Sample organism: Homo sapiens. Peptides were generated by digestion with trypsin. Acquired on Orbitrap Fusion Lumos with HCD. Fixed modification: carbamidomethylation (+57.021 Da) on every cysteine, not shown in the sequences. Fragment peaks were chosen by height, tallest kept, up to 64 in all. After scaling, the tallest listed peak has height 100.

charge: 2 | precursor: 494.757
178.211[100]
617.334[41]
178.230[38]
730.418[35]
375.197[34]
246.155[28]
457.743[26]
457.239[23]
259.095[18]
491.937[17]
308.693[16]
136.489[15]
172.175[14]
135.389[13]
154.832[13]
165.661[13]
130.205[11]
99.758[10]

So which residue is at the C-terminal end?
Arginine (R).

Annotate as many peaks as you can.
y2 (246.155), y3 (375.197), y4 (617.334), y5 (730.418)

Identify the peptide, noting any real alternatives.
* EELK(+114.04)EAR (98%)

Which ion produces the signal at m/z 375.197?
m/z 375.197: y3, the last 3 residues (EAR), charge 1+.

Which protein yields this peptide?
FERM domain-containing protein 3 (FRMD3, A2A2Y4), residues 499 to 505; number of other genes with the same peptide: 2.